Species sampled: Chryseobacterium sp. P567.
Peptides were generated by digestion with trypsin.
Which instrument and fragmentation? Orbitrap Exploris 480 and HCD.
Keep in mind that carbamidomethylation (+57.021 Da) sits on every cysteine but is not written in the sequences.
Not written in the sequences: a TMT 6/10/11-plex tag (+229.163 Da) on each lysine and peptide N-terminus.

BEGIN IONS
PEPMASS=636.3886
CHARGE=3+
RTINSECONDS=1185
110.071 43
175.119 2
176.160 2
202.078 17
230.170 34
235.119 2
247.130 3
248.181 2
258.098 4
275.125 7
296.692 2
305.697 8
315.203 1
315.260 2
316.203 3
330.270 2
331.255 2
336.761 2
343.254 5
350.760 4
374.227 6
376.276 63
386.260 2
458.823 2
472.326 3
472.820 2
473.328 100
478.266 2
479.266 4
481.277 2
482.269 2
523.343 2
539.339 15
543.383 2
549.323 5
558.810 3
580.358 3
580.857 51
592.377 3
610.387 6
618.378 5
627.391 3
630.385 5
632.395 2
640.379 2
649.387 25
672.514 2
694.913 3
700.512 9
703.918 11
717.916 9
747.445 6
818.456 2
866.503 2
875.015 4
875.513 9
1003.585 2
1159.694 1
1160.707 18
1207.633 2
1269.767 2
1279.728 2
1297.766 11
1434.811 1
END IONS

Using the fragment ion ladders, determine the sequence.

The neutral mass is 1906.144 Da for the 3+ precursor at m/z 636.3886.

y ladder, starting at 19.018 for water plus a proton, read from the C-terminus:
y1 376.276: +357.258 = K(+229.16)
y2 473.328: +97.052 = P
y3 610.387: +137.059 = H
y4 747.445: +137.058 = H
y(n) 1207.633: +460.188 = a gap that this step does not resolve
Taking the last y ion from MH+ leaves 699.52 = a gap that could be K(+229.16) + L/I, after taking off the terminal +229.16

For the b series, read from the N-terminus and start from a proton (1.007):
b1 343.254: +342.247 = L/I with the terminal +229.16
b2 700.512: +357.258 = K(+229.16)
b(n) 1160.707: +460.195 = a gap that this step does not resolve
b(n) 1297.766: +137.059 = H
Remainder from the last b ion to MH+ minus water: 591.37 = a gap that this step does not resolve

Combined: LK(460.195 Da)HHPK. These steps give only the mass of each gap. Leu and Ile weigh the same, so both are written L.

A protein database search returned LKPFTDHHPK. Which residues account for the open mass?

Gap 460.195 -> PFTD (460.196)
Calculated mass 1906.140 Da; observed 1906.144 Da.

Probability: 0.99
Peaks accounted for:
376.28	y1
473.33	y2
610.39	y3
305.70	y3^2
747.45	y4
374.23	y4^2
1207.63	y8
343.25	b1
700.51	b2
350.76	b2^2
472.82	b4^2
523.34	b5^2
1160.71	b6
580.86	b6^2
1297.77	b7
649.39	b7^2
717.92	b8^2
592.38	y3-18
640.38	b7-18^2
315.26	a1
672.51	a2
1269.77	a7
630.39	prec-18^3
235.12	int(HP)
247.13	int(HH-28)
275.13	int(HH)
110.07	imm H
230.17	tag ion